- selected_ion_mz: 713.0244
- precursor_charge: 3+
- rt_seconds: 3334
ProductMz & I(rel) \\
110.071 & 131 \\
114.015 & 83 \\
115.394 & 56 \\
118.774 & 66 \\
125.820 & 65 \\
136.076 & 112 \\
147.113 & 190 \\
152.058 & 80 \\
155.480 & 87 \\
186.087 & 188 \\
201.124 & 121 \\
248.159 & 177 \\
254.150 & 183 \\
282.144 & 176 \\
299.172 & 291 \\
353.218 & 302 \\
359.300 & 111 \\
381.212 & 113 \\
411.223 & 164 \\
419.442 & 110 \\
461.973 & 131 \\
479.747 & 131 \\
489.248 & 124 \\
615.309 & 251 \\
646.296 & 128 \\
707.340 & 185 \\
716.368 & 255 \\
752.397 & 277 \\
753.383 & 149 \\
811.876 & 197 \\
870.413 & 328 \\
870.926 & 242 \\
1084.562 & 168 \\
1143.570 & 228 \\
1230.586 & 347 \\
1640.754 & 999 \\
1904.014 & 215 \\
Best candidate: QGIVVGTDHSAENITGFYTK (confidence 0.99)
Molecular formula: C94H145N25O32 | Theoretical neutral mass: 2136.0487 Da | Share of listed intensity explained: 68% | Cleavages seen: 11 of 19 | From protein: NH(3)-dependent NAD(+) synthetase (nadE, P65506) | Location: 153-172 | Taxon: Staphylococcus aureus | Observed mass: 2136.051 Da | Residues whose order the peaks leave open: Q1-G2, G6-H9, A11-I14, G16-F17
Fragment ions:
110.071 immonium H
136.076 immonium Y
147.113 y1
186.087 b2
248.159 y2
282.144 b3-NH3
299.172 b3
381.212 b4-NH3
411.223 y3
615.309 y5
646.296 b13-NH3++
707.340 precursor-NH3+++
716.368 y6
752.397 b8-H2O
753.383 b8-NH3
811.876 y15-H2O++
870.413 y16++
1143.570 y10
1230.586 y11
1640.754 y15

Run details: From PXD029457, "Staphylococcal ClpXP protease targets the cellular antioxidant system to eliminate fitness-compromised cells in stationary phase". Sample origin: Staphylococcus aureus. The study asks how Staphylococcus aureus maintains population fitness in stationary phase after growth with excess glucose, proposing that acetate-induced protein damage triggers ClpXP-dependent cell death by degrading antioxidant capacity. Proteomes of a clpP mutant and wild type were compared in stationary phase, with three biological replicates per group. Digestion enzyme: trypsin. MS used: Orbitrap Fusion Lumos.